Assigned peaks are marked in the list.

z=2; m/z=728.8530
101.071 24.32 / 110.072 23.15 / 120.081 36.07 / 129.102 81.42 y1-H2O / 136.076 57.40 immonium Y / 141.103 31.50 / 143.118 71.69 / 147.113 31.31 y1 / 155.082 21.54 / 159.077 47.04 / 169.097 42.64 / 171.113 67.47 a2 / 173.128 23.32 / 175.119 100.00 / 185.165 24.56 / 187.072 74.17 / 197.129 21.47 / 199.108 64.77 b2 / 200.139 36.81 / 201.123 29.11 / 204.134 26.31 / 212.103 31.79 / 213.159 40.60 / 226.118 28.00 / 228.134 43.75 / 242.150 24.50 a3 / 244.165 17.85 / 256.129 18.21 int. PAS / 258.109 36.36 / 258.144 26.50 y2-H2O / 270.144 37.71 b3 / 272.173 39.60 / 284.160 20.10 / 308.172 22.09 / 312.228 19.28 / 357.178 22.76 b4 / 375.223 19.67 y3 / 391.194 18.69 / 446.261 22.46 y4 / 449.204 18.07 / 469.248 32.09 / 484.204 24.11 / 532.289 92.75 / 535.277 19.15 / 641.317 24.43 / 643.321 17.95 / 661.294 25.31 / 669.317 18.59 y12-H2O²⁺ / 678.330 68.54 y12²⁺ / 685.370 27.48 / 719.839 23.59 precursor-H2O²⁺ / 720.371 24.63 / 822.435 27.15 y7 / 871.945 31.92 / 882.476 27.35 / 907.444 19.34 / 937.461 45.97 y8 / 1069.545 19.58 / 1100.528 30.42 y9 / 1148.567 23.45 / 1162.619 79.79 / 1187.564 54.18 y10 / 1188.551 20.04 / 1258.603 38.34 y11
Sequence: TPASYDYNVAVT(fo)K [fairly confident, 90%]
PTMs: formylation on T12 | Elemental formula: C65H97N15O23 | Monoisotopic mass: 1455.6882 Da | Explained intensity: 35% | Bond coverage: 9 of 12 | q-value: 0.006 | Residues the ladder does not order: Y7-V9, V11-T12

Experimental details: For digestion, trypsin was used. Instrument and fragmentation method: Q Exactive, HCD.